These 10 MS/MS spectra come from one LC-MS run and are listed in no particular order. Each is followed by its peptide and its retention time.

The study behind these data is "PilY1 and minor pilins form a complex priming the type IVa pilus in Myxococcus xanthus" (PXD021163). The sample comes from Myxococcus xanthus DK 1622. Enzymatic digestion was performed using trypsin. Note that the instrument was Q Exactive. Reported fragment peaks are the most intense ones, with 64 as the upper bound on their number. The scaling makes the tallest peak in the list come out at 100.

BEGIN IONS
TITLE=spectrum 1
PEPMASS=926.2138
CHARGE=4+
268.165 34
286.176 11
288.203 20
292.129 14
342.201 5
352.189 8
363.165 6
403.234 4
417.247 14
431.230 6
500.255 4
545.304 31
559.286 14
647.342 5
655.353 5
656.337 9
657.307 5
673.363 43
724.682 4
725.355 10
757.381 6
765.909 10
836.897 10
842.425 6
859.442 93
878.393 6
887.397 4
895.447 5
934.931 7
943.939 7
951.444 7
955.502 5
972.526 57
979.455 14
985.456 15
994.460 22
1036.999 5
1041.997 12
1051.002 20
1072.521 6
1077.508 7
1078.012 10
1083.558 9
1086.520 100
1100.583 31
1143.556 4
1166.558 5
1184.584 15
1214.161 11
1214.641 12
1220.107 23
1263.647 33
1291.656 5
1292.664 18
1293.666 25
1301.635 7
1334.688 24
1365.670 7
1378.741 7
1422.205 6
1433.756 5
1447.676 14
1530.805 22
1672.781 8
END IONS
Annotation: 288.203 y2, 417.247 y3, 545.304 y4, 673.363 y5, 859.442 y6, 972.526 y7, 1100.583 y8, 1263.647 y9, 1334.688 y10, 1433.756 y11, 1530.805 y12, 765.909 y12^2, 286.176 b3, 1166.558 b11, 1447.676 b14, 1672.781 b17, 836.897 b17^2, 994.460 b20^2, 1051.002 b21^2, 1086.520 b22^2, 724.682 b22^3, 1184.584 b24^2, 1220.107 b25^2, 1301.635 b26^2, 1365.670 b27^2, 1422.205 b28^2, 655.353 y5-H2O, 656.337 y5-NH3, 955.502 y7-NH3, 1083.558 y8-NH3, 268.165 b3-H2O, 985.456 b20-H2O^2, 1041.997 b21-H2O^2, 1077.508 b22-H2O^2, 1078.012 b22-NH3^2, 292.129 int(YQ), 363.165 int(AYQ), 431.230 int(PVAY), 500.255 int(PMSLA), 559.286 int(PVAYQ)
Best match: TLAMDAVQQAHSGHPGAPMSLAPVAYQLWQQELR
Confidence: 99%
RT (min): 98.5

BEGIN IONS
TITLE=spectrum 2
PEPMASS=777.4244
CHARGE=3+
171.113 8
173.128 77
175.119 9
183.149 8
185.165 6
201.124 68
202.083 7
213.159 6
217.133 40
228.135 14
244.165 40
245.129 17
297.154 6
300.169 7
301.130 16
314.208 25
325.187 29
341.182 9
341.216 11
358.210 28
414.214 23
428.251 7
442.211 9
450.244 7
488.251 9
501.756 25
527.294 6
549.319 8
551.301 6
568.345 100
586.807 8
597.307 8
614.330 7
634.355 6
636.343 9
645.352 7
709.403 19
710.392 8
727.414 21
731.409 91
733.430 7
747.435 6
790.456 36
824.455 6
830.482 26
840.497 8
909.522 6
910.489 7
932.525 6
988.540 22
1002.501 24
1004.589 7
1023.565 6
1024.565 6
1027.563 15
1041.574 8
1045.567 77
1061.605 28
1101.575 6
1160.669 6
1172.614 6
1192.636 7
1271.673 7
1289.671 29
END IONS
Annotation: 244.165 y2, 358.210 y3, 568.345 y5, 731.409 y6, 830.482 y7, 988.540 y9, 1045.567 y10, 1192.636 y11, 645.352 y12^2, 201.124 b2, 314.208 b3, 614.330 b5, 727.414 b6, 840.497 b7, 1041.574 b9, 341.182 y3-NH3, 1027.563 y10-H2O, 1271.673 y12-H2O, 636.343 y12-H2O^2, 597.307 b5-NH3, 709.403 b6-H2O, 710.392 b6-NH3, 909.522 b8-H2O, 1023.565 b9-H2O, 173.128 a2, 185.165 int(VL-CO), 202.083 int(SN), 213.159 int(VL), 217.133 int(PF-CO), 228.135 int(NL), 245.129 int(PF), 300.169 int(LW), 301.130 int(WN), 325.187 int(PIN), 341.216 int(NLI), 414.214 int(LWN), 428.251 int(NLIS), 488.251 int(YPIN), 527.294 int(LWNL), 1024.565 b9-H2O M+1
Best match: TVLWNLISNPFGGTVYPINPK
Confidence: 99%
RT (min): 117.5

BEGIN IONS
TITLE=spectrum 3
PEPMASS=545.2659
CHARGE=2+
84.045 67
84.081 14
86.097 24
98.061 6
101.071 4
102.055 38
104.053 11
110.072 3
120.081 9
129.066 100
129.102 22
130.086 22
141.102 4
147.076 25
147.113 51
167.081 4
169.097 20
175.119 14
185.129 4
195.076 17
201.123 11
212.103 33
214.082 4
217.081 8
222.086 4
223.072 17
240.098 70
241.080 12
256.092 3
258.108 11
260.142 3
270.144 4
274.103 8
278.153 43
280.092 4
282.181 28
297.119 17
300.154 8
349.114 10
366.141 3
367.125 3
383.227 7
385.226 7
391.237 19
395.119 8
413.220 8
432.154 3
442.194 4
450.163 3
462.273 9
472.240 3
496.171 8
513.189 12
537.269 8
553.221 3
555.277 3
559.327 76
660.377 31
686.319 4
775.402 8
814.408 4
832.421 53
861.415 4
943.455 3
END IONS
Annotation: 147.113 y1, 278.153 y2, 391.237 y3, 462.273 y4, 559.327 y5, 660.377 y6, 775.402 y7, 832.421 y8, 258.108 b2, 129.102 y1-H2O, 130.086 y1-NH3, 260.142 y2-H2O, 814.408 y8-H2O, 943.455 y9-NH3, 240.098 b2-H2O, 241.080 b2-NH3, 297.119 b3-H2O, 513.189 b5-H2O, 102.055 a1, 141.102 int(PA-CO), 169.097 int(PA), 185.129 int(AL), 217.081 int(DT), 256.092 int(GDT-H2O), 270.144 int(TPA), 274.103 int(GDT), 282.181 int(PAL), 383.227 int(TPAL), 413.220 int(PALM), 84.045 immonium E-H2O, 84.081 immonium K-NH3, 86.097 immonium L/I, 101.071 immonium Q, 104.053 immonium M
Best match: EQGDTPALMK
Confidence: 99%
RT (min): 26.0

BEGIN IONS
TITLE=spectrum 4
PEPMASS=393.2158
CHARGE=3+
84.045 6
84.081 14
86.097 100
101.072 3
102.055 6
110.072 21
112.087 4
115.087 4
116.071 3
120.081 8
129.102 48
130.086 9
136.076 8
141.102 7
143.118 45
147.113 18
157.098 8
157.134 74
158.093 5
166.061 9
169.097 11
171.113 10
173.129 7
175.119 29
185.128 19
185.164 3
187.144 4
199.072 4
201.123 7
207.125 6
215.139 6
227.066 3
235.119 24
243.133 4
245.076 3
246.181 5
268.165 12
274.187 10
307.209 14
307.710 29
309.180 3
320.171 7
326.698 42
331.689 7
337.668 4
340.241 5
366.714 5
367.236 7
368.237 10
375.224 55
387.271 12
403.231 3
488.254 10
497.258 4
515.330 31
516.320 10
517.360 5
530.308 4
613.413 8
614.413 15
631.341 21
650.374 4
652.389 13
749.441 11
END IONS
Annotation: 175.119 y1, 274.187 y2, 387.271 y3, 515.330 y4, 652.389 y5, 326.698 y5^2, 749.441 y6, 375.224 y6^2, 497.258 y8^2, 185.128 b2, 158.093 y1-NH3, 366.714 y6-NH3^2, 488.254 y8-H2O^2, 157.134 a2, 207.125 int(PH-CO), 215.139 int(LE-CO), 227.066 int(ED-H2O), 235.119 int(PH), 243.133 int(LE), 245.076 int(ED), 84.045 immonium E-H2O, 86.097 immonium L/I, 101.072 immonium Q, 102.055 immonium E, 110.072 immonium H, 112.087 immonium R-NH3
Best match: ALEDPHQLVR
Confidence: 99%
RT (min): 30.5

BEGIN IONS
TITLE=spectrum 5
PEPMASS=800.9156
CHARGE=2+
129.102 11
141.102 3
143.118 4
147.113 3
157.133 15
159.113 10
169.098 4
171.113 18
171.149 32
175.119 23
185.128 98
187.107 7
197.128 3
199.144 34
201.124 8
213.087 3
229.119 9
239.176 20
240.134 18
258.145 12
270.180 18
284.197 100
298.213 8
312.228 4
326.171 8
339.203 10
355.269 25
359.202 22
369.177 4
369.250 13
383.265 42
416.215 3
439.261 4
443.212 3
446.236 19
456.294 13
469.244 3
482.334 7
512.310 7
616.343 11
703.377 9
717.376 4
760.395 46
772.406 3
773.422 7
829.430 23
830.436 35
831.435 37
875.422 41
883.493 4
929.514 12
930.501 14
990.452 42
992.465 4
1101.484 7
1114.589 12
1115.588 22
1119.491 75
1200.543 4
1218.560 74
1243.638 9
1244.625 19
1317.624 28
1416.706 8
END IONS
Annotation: 175.119 y1, 359.202 y3, 446.236 y4, 616.343 y6, 703.377 y7, 760.395 y8, 875.422 y9, 990.452 y10, 1119.491 y11, 1218.560 y12, 1317.624 y13, 1416.706 y14, 185.128 b2, 284.197 b3, 383.265 b4, 482.334 b5, 1101.484 y11-H2O, 1200.543 y12-H2O, 157.133 a2, 355.269 a4, 143.118 int(AV-CO), 171.113 int(AV), 171.149 int(VV-CO), 199.144 int(VV), 201.124 int(LS), 229.119 int(VE), 240.134 int(SGL-H2O), 258.145 int(SGL), 270.180 int(AVV), 298.213 int(VVV), 369.250 int(AVVV), 443.212 int(VVED)
Best match: IAVVVEDDGSGLSPSR
Confidence: 99%
RT (min): 48.1

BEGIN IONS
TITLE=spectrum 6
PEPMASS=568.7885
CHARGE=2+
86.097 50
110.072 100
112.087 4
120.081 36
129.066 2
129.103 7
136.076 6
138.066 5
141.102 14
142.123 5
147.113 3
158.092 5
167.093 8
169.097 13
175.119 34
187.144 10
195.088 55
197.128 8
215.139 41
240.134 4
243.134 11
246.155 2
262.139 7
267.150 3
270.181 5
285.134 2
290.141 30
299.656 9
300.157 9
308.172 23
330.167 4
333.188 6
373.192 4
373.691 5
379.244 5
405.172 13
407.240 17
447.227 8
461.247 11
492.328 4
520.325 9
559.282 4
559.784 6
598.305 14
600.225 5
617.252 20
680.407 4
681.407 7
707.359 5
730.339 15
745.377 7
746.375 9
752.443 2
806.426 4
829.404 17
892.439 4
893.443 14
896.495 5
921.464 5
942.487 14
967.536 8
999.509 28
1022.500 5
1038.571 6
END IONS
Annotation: 175.119 y1, 405.172 y3, 617.252 y5, 730.339 y6, 829.404 y7, 942.487 y8, 999.509 y9, 195.088 b2, 308.172 b3, 407.240 b4, 520.325 b5, 158.092 y1-NH3, 600.225 y5-NH3, 167.093 a2, 379.244 a4, 492.328 a5, 559.784 prec-H2O^2, 270.181 int(GLV), 86.097 immonium L/I, 110.072 immonium H, 112.087 immonium R-NH3
Best match: HGLVLPDDDR
Confidence: 99%
RT (min): 30.4

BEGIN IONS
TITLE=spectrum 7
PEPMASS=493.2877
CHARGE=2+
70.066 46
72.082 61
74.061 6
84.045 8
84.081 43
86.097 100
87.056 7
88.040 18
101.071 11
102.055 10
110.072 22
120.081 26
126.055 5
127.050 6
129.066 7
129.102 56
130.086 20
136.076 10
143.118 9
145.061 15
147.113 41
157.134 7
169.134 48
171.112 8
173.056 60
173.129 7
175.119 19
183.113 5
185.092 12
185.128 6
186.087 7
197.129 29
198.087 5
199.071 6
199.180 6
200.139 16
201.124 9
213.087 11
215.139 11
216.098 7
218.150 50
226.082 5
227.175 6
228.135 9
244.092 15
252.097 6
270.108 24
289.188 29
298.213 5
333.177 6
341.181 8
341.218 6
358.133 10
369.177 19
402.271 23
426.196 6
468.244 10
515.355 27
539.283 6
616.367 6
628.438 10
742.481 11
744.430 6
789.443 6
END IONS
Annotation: 147.113 y1, 218.150 y2, 289.188 y3, 402.271 y4, 515.355 y5, 628.438 y6, 742.481 y7, 173.056 b2, 244.092 b3, 358.133 b4, 129.102 y1-H2O, 130.086 y1-NH3, 200.139 y2-H2O, 201.124 y2-NH3, 226.082 b3-H2O, 88.040 a1, 145.061 a2, 216.098 a3, 101.071 int(GA-CO), 129.066 int(GA), 157.134 int(IA-CO), 185.128 int(IA), 186.087 int(AN), 199.180 int(II-CO), 227.175 int(II), 228.135 int(NI), 298.213 int(IIA), 341.218 int(NII), 84.081 immonium K-NH3, 86.097 immonium L/I, 87.056 immonium N
Best match: DGANIIIAAK
Confidence: 99%
RT (min): 40.5

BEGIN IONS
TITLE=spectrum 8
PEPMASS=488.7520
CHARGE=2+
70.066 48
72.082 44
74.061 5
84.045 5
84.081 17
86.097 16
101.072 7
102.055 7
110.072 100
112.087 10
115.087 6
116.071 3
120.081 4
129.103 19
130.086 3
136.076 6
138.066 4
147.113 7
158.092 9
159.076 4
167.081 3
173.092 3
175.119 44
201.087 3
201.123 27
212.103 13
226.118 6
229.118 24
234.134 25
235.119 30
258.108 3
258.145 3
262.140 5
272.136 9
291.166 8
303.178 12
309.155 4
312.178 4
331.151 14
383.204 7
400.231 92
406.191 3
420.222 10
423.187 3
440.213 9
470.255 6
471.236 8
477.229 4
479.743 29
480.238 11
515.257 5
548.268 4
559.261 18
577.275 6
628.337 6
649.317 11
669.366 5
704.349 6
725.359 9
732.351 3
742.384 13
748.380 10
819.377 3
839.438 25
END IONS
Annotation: 175.119 y1, 303.178 y2, 400.231 y3, 515.257 y4, 628.337 y5, 742.384 y6, 839.438 y7, 420.222 y7^2, 235.119 b2, 577.275 b5, 158.092 y1-NH3, 383.204 y3-NH3, 725.359 y6-NH3, 331.151 b3-H2O, 559.261 b5-H2O, 479.743 prec-H2O^2, 480.238 prec-NH3^2, 201.123 int(LD-CO), 212.103 int(PN), 226.118 int(PQ), 229.118 int(LD), 440.213 int(PNLD), 70.066 immonium P, 84.045 immonium Q-NH3, 86.097 immonium L/I, 101.072 immonium Q, 110.072 immonium H, 112.087 immonium R-NH3
Best match: HPNLDPQR
Confidence: 99%
RT (min): 11.1

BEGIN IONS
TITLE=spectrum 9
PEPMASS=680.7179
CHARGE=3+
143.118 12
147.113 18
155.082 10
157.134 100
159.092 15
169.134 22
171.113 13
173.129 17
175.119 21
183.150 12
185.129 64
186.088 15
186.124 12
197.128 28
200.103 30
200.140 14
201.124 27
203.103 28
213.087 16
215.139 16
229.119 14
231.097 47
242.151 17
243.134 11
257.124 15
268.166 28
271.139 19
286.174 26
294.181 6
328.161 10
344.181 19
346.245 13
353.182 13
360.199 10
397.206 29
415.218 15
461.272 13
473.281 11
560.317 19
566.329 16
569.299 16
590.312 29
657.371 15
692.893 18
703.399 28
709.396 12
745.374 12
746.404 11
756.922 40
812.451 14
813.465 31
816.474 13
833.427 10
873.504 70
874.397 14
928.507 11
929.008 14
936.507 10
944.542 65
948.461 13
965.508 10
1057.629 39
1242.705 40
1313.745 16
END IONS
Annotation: 147.113 y1, 346.245 y3, 461.272 y4, 590.312 y5, 703.399 y6, 873.504 y8, 944.542 y9, 1057.629 y10, 1242.705 y12, 1313.745 y13, 657.371 y13^2, 692.893 y14^2, 756.922 y16^2, 813.465 y17^2, 928.507 y19^2, 185.129 b2, 286.174 b3, 415.218 b4, 268.166 b3-H2O, 397.206 b4-H2O, 965.508 b11-H2O, 157.134 a2, 143.118 int(LG-CO), 171.113 int(LG), 186.088 int(GQ), 197.128 int(LT-H2O), 200.103 int(GAA), 200.140 int(AK), 203.103 int(TE-CO), 213.087 int(TE-H2O), 215.139 int(LT), 231.097 int(TE), 242.151 int(QL), 243.134 int(EL), 257.124 int(AGQ), 271.139 int(GAAA), 328.161 int(AAGQ), 344.181 int(LTE), 929.008 y19^2 M+1
Best match: ALTELGAAAGQLAGLIEDAKK
Confidence: 99%
RT (min): 102.4

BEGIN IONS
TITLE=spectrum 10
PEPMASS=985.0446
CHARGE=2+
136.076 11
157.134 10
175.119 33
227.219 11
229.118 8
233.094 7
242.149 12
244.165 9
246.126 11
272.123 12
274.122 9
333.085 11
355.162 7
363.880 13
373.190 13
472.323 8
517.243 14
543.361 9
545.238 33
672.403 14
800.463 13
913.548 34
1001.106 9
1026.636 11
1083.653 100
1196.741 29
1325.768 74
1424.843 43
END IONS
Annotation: 175.119 y1, 472.323 y4, 543.361 y5, 672.403 y6, 800.463 y7, 913.548 y8, 1026.636 y9, 1083.653 y10, 1196.741 y11, 1325.768 y12, 1424.843 y13, 272.123 b3, 545.238 b5, 517.243 a5, 229.118 int(VE), 242.149 int(LQ), 246.126 int(C(cam)L-CO), 274.122 int(C(cam)L), 333.085 int(GDC(cam)), 373.190 int(C(cam)LV)
Best match: VGDC(cam)LVELGLLQEAALLR
Confidence: 99%
RT (min): 117.7